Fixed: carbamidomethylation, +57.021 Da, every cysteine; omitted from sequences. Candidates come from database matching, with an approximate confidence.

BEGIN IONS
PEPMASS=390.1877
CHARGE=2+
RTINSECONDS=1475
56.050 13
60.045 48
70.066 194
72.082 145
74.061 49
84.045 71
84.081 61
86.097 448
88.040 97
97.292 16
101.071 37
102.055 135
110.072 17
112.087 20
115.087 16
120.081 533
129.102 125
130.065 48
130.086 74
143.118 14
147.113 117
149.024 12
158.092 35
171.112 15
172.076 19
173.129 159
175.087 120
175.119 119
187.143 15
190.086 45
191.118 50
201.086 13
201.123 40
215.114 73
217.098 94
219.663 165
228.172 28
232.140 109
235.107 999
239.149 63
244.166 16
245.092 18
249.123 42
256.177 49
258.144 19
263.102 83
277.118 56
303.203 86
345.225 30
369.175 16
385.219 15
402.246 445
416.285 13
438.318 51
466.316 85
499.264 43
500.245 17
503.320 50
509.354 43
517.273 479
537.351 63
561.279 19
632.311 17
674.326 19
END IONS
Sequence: DFDGLGR 99%
Chemical formula: C33H50N10O12 | Theoretical neutral mass: 778.3610 Da | Precursor mass error: -0.2 ppm | Share of listed intensity explained: 58% | Cleavages seen: 5 of 6 | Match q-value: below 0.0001 | From protein: 2-dehydro-3-deoxygluconokinase (CCNA_01563, A0A0H3C7R2) | Order taken from the database: D1-F2
What each peak is:
* 86.097 = imm. L/I
* 88.040 = a(1)
* 112.087 = imm. R-NH3
* 120.081 = imm. F
* 143.118 = int GL-CO
* 158.092 = y(1)-NH3
* 171.112 = int GL
* 175.119 = y(1)
* 215.114 = y(2)-NH3
* 232.140 = y(2)
* 235.107 = a(2)
* 245.092 = b(2)-H2O
* 263.102 = b(2)
* 345.225 = y(3)
* 385.219 = y(4)-NH3
* 402.246 = y(4)
* 499.264 = y(5)-H2O
* 500.245 = y(5)-NH3
* 517.273 = y(5)
Probable co-eluting peptide: VRPLAESIGVK, charge 3, m/z 390.24; its peaks: y(1) 147.113, b(2) 256.177, y(3) 303.203, y(4) 416.285, b(4) 466.316, y(5) 503.320, b(5) 537.351

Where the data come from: organism=Caulobacter vibrioides. The sample: strain: NA1000 derivative; material: cells; extract: anti-FLAG co-immunoprecipitation after formaldehyde crosslinking. The protein sample was treated with trypsin for digestion. These are HCD spectra acquired on Q Exactive Plus.